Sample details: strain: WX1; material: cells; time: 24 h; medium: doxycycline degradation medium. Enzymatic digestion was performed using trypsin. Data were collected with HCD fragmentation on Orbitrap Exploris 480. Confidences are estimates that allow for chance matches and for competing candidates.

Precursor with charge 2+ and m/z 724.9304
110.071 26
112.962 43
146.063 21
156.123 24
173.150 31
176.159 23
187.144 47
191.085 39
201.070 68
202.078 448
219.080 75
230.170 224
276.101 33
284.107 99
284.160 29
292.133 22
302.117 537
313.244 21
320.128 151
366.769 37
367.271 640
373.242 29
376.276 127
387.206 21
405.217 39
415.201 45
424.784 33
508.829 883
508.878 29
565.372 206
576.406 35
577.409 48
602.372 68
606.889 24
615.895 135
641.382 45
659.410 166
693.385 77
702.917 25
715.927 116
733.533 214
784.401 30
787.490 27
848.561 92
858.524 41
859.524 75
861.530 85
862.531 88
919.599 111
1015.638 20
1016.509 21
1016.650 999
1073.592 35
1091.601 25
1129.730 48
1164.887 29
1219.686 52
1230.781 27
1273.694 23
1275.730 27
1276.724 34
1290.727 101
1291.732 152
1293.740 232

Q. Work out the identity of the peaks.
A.
191.085 a2
201.070 b2-H2O
219.080 b2
230.170 whole tag
292.133 a3
302.117 b3-H2O
320.128 b3
376.276 y1
415.201 b4-H2O
508.829 y5^2+
565.372 y6^2+
606.889 y7-H2O^2+
615.895 y7^2+
641.382 internal-PADK(+229.16)
659.410 y8^2+
715.927 prec-H2O^2+
733.533 y2
848.561 y3
919.599 y4
1016.650 y5
1073.592 b8
1129.730 y6
1230.781 y7

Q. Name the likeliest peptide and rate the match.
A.
1) MSTLPADK(+229.16)K(+229.16)	confident

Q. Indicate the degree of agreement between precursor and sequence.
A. The computed m/z is 724.9310; the error is therefore -0.8 ppm.